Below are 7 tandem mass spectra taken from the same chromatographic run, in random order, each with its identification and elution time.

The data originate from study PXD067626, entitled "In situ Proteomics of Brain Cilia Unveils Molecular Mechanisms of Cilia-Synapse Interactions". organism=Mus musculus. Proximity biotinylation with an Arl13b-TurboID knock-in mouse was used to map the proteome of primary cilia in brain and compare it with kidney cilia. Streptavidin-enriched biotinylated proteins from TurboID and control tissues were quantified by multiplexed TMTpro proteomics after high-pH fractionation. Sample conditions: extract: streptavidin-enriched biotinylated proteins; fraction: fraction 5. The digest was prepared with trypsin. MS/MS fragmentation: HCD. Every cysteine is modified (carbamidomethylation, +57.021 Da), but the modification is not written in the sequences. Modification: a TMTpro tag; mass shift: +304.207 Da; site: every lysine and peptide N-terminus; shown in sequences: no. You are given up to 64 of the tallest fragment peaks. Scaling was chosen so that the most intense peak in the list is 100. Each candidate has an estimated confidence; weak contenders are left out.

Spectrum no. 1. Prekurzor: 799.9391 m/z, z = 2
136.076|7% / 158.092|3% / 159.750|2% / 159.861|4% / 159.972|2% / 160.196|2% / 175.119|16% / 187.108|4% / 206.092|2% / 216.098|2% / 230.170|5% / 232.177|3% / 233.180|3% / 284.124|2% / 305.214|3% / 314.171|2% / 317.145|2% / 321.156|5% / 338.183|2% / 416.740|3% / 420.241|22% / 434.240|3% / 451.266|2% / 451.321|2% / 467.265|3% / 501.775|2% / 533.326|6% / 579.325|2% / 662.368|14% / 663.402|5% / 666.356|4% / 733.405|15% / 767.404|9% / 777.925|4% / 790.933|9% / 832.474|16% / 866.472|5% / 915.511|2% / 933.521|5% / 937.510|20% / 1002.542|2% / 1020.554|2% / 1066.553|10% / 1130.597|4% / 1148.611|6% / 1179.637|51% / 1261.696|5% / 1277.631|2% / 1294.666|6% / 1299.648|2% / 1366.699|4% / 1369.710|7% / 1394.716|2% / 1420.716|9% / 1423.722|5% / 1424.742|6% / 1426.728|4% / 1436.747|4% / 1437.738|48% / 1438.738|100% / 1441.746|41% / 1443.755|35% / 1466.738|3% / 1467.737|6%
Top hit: DLEAVTSQLYR (99%)
Ion assignments: {"136.076": "imm. Y", "158.092": "y1-NH3", "175.119": "y1", "216.098": "internal-SQ", "305.214": "whole tag", "314.171": "internal-LEA", "317.145": "internal-TSQ", "321.156": "y2-NH3", "338.183": "y2", "420.241": "b1", "434.240": "y3-NH3", "451.266": "y3", "533.326": "b2", "579.325": "y4", "662.368": "b3", "666.356": "y5", "733.405": "b4", "767.404": "y6", "790.933": "precursor-H2O++", "832.474": "b5", "866.472": "y7", "915.511": "b6-H2O", "933.521": "b6", "937.510": "y8", "1002.542": "b7-H2O", "1020.554": "b7", "1066.553": "y9", "1130.597": "b8-H2O", "1148.611": "b8", "1179.637": "y10", "1261.696": "b9"}
Elution time: 68.0 minutes

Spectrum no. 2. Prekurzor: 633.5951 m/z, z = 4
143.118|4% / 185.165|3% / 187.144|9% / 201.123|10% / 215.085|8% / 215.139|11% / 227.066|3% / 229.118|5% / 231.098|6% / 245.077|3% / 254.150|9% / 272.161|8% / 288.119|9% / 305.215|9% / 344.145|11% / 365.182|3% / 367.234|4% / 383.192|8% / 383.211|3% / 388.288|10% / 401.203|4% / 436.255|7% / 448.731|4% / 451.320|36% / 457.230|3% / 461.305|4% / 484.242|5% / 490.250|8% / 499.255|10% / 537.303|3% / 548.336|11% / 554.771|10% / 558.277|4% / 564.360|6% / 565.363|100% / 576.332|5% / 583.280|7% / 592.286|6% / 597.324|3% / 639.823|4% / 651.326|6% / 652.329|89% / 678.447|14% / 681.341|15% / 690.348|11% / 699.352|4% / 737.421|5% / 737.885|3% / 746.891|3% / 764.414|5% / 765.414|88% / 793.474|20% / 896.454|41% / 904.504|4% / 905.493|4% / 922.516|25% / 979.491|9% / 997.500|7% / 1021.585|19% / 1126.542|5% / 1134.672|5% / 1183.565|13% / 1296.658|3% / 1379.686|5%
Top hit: MTDIMTEGITIVEDINK (99%)
Ion assignments: {"187.144": "internal-IT-CO", "201.123": "internal-DI-CO", "215.139": "internal-IT", "227.066": "internal-ED-H2O", "229.118": "internal-DI", "231.098": "internal-TE", "245.077": "internal-ED", "254.150": "internal-GIT-H2O", "272.161": "internal-GIT", "288.119": "internal-TEG", "305.215": "whole tag", "344.145": "internal-VED", "401.203": "internal-TEGI", "436.255": "b1", "451.320": "y1", "457.230": "internal-IVED", "537.303": "b2", "548.336": "y2-NH3", "565.363": "y2", "652.329": "b3", "678.447": "y3", "737.421": "a4", "765.414": "b4", "793.474": "y4", "896.454": "b5", "904.504": "y5-H2O", "905.493": "y5-NH3", "922.516": "y5", "979.491": "b6-H2O", "997.500": "b6", "1021.585": "y6", "1126.542": "b7", "1134.672": "y7", "1183.565": "b8", "1296.658": "b9", "1379.686": "b10-H2O"}
Elution time: 85.1 minutes

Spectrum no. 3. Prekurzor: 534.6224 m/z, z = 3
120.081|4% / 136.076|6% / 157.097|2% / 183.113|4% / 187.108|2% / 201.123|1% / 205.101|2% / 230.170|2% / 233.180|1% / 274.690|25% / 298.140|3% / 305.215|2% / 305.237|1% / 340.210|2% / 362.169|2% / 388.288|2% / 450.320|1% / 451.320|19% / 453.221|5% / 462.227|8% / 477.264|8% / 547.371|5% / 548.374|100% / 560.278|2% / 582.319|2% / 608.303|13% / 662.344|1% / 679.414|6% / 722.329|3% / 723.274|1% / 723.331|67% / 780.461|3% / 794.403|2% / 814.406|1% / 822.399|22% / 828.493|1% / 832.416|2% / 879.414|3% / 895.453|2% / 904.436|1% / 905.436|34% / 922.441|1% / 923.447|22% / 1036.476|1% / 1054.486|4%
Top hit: GDMDVTMPK (99%)
Ion assignments: {"183.113": "internal-VT-H2O", "201.123": "internal-VT", "274.690": "y2++", "305.215": "whole tag", "340.210": "y3++", "451.320": "y1", "477.264": "b2", "548.374": "y2", "608.303": "b3", "679.414": "y3", "723.331": "b4", "780.461": "y4", "794.403": "a5", "822.399": "b5", "895.453": "a6", "905.436": "b6-H2O", "923.447": "b6", "1036.476": "b7-H2O", "1054.486": "b7"}
Elution time: 50.3 minutes

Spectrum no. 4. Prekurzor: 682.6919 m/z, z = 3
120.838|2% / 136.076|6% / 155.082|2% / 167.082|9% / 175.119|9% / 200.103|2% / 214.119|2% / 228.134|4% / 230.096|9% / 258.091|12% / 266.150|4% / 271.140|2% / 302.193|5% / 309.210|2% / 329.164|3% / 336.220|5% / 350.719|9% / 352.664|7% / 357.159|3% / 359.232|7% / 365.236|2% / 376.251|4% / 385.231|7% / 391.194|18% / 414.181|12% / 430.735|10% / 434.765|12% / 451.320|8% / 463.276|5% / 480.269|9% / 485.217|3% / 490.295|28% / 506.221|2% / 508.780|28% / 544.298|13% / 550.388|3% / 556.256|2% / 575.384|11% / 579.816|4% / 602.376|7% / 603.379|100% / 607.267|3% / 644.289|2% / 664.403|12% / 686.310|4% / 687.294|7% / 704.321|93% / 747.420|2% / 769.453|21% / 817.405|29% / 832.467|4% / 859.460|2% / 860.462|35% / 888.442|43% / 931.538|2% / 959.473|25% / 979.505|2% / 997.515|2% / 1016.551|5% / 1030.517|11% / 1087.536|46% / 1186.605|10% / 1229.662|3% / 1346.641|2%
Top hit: ANLPCVGAAALPTDSER (99%)
Ion assignments: {"175.119": "y1", "200.103": "internal-GAA", "214.119": "internal-AAA", "228.134": "internal-NL", "230.096": "internal-PC-CO", "258.091": "internal-PC", "271.140": "internal-GAAA", "352.664": "y6++", "357.159": "internal-PCV", "376.251": "b1", "391.194": "y3", "414.181": "internal-PCVG", "485.217": "internal-NLPC", "490.295": "b2", "506.221": "y4", "556.256": "internal-PCVGAA", "575.384": "a3", "603.379": "b3", "607.267": "y5", "686.310": "y6-H2O", "687.294": "y6-NH3", "704.321": "y6", "817.405": "y7", "832.467": "a5", "860.462": "b5", "888.442": "y8", "959.473": "y9", "1016.551": "b7", "1030.517": "y10", "1087.536": "y11", "1186.605": "y12", "1229.662": "b10", "1346.641": "y13"}
Elution time: 59.6 minutes

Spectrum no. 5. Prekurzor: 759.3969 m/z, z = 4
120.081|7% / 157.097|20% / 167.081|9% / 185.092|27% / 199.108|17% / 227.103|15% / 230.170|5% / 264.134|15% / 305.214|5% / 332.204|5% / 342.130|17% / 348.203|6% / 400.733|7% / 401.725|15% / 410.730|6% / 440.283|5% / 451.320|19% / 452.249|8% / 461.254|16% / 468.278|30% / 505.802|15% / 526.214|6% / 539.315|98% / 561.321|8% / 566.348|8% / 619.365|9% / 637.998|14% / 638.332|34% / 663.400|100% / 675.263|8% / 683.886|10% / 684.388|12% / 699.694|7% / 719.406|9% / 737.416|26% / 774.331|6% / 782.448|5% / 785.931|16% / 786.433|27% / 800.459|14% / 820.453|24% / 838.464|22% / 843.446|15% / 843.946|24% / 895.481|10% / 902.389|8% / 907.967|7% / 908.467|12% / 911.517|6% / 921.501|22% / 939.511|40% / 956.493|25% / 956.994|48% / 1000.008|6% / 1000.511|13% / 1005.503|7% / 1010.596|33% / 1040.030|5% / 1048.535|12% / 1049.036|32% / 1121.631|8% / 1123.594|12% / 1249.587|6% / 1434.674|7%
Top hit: YAPTTTPSPEDGFEVQPLHPDK (99%)
Ion assignments: {"120.081": "imm. F", "157.097": "internal-PS-CO", "167.081": "internal-PS-H2O", "185.092": "internal-PS", "199.108": "internal-PT", "227.103": "internal-PE", "305.214": "whole tag", "332.204": "y3++", "342.130": "internal-PED", "348.203": "internal-PLH", "400.733": "y4++", "440.283": "a1", "451.320": "y1", "468.278": "b1", "505.802": "y6++", "526.214": "internal-PSPED", "539.315": "b2", "561.321": "y7-NH3++", "566.348": "y2", "619.365": "y8++", "637.998": "y14+++", "663.400": "y3", "675.263": "internal-PEDGFE", "683.886": "y9++", "684.388": "y9++ isotope", "719.406": "b4-H2O", "737.416": "b4", "782.448": "y4-H2O", "785.931": "y11++", "786.433": "y11++ isotope", "800.459": "y4", "820.453": "b5-H2O", "838.464": "b5", "843.446": "y12++", "843.946": "y12++ isotope", "907.967": "y13++", "908.467": "y13++ isotope", "911.517": "a6", "921.501": "b6-H2O", "939.511": "b6", "956.493": "y14++", "956.994": "y14++ isotope", "1000.008": "y15++", "1000.511": "y15++ isotope", "1010.596": "y6", "1040.030": "y16-NH3++", "1048.535": "y16++", "1121.631": "y7-NH3", "1123.594": "b8"}
Elution time: 67.7 minutes

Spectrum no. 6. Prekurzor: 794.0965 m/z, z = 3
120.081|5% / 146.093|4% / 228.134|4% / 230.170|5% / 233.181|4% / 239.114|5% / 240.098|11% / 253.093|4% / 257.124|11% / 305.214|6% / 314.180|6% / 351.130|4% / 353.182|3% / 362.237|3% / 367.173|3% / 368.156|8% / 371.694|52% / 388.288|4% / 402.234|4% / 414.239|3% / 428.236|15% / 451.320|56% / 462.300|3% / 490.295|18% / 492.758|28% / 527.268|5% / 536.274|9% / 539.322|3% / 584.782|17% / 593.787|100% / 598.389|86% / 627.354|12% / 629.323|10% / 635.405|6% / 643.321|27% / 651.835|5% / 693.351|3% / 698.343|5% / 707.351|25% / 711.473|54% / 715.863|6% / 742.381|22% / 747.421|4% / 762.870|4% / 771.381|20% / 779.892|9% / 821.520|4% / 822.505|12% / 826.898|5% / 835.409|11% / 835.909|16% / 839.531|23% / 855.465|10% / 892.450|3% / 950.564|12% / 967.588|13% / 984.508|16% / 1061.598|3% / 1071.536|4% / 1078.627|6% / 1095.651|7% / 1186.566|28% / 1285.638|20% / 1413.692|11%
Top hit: GQHDLESDVQQQLFK (99%)
Ion assignments: {"120.081": "imm. F", "228.134": "internal-VQ", "253.093": "internal-HD", "257.124": "internal-QQ", "305.214": "whole tag", "314.180": "b3++", "362.237": "b1", "371.694": "b4++", "428.236": "b5++", "451.320": "y1", "462.300": "a2", "490.295": "b2", "492.758": "b6++", "527.268": "b7-H2O++", "536.274": "b7++", "584.782": "b8-H2O++", "593.787": "b8++", "598.389": "y2", "627.354": "b3", "643.321": "b9++", "698.343": "b10-H2O++", "707.351": "b10++", "711.473": "y3", "742.381": "b4", "762.870": "b11-NH3++", "771.381": "b11++", "821.520": "y4-H2O", "822.505": "y4-NH3", "826.898": "b12-NH3++", "835.409": "b12++", "835.909": "b12++ isotope", "839.531": "y4", "855.465": "b5", "950.564": "y5-NH3", "967.588": "y5", "984.508": "b6", "1071.536": "b7", "1078.627": "y6-NH3", "1095.651": "y6", "1186.566": "b8", "1285.638": "b9", "1413.692": "b10"}
Elution time: 67.2 minutes

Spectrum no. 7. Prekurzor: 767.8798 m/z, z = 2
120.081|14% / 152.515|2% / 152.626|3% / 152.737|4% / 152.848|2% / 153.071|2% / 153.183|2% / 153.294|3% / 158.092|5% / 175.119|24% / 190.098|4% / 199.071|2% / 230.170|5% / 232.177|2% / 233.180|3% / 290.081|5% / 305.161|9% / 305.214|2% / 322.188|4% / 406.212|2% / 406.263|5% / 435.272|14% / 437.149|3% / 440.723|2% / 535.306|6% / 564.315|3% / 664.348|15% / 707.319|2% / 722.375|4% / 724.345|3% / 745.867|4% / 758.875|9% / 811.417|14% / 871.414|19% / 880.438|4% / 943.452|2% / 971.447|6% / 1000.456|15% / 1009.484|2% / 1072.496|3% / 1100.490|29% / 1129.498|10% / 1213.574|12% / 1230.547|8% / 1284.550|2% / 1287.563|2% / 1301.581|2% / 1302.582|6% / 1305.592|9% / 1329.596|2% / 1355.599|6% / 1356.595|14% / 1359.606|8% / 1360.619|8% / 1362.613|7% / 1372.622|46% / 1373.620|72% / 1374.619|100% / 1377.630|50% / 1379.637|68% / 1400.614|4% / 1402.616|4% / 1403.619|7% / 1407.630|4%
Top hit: TEEFCEIFR (99%)
Ion assignments: {"120.081": "imm. F", "158.092": "y1-NH3", "175.119": "y1", "305.161": "y2-NH3", "305.214": "whole tag", "322.188": "y2", "406.263": "b1", "435.272": "y3", "437.149": "internal-EFC", "535.306": "b2", "564.315": "y4", "664.348": "b3", "707.319": "y5-NH3", "724.345": "y5", "758.875": "precursor-H2O++", "811.417": "b4", "871.414": "y6", "943.452": "a5", "971.447": "b5", "1000.456": "y7", "1072.496": "a6", "1100.490": "b6", "1129.498": "y8", "1213.574": "b7"}
Elution time: 68.9 minutes